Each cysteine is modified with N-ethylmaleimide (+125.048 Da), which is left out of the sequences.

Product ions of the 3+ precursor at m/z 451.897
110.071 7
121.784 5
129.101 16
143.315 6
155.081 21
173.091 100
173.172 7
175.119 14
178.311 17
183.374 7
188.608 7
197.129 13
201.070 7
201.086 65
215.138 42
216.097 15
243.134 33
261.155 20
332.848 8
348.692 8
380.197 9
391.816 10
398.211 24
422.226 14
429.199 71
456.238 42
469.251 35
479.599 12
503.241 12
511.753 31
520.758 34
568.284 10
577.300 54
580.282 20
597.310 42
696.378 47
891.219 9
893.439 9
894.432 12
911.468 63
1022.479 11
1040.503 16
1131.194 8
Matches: {"AELESQVQAHNK": "near certain"}
Modifications: none
Elemental formula: C56H92N18O21
Calculated mass: 1352.6684 Da
Explained intensity: 72%
Cleavages seen: 8 of 11
Measured neutral mass: 1352.669 Da
Order not fixed by the main ion series: A1-E2, S5-Q6, N11-K12
Fragment annotation:
173.091 → a(2)
201.086 → b(2)
911.468 → y(8)
577.300 → y(10)++
696.378 → y(6)
215.138 → int(EL-CO)
456.238 → y(8)++
597.310 → y(5)
469.251 → y(4)
520.758 → y(9)++
243.134 → int(EL)
511.753 → y(9)-H2O++
398.211 → y(3)
580.282 → y(5)-NH3
261.155 → y(2)
129.101 → y(1)-H2O
1040.503 → y(9)
216.097 → int(SQ)
894.432 → y(8)-NH3
348.692 → y(6)++
110.071 → imm(H)

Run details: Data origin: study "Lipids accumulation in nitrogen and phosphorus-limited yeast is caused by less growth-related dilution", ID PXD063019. Organisms in this study: Yarrowia lipolytica and Rhodotorula toruloides. The sample: strain: IFO0880; material: cells; method: label-free data-dependent acquisition, Orbitrap Fusion Lumos. Cleaved with trypsin. Dissociation method: HCD.